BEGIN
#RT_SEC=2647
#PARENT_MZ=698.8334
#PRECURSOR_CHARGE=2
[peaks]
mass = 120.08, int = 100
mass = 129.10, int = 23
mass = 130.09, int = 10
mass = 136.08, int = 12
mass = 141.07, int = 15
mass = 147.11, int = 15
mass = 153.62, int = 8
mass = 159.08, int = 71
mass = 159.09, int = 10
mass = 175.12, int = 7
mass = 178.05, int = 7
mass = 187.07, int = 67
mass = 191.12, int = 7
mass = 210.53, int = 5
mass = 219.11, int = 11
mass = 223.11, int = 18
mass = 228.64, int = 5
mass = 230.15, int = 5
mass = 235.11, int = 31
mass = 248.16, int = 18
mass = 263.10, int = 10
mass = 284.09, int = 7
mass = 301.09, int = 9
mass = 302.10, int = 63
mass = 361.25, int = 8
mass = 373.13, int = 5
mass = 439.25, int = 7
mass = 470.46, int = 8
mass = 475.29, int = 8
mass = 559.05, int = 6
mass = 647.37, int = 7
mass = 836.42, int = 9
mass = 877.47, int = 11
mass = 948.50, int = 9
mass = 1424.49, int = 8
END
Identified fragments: y_1 (147.11); y_2 (248.16); y_3 (361.25); y_4 (475.29); y_6 (647.37); y_8 (877.47); y_9 (948.50); b_2 (187.07); b_3 (302.10); y_1-H2O (129.10); y_1-NH3 (130.09); y_2-H2O (230.15); b_3-H2O (284.09); a_2 (159.08); int FA-CO (191.12); int FA (219.11); int DF-CO (235.11); int DF (263.10); F immonium (120.08)
Best candidate: DADFATETANLTK (confidence 0.99)
Calculated monoisotopic mass: 1395.6518 Da
Mass error: +0.3 ppm
Bond coverage: 9 of 12

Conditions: The study covers Aeromonas bestiarum and Aeromonas rivuli. Cell pellets were lysed with beads and sonication; proteins from cells or supernatant were TCA precipitated, reduced, alkylated and trypsin digested, then HLB desalted. NanoLC C18 with a 240 min gradient on a Q Exactive Plus, DDA top10 HCD, duplicate injections. The sample: strain: DSM 13956; material: culture supernatant (secretome); medium: M9 minimal medium with amorphous chitin 0.5 g/L. Protein digestion was performed with trypsin. The technique used to fragment the peptides was HCD.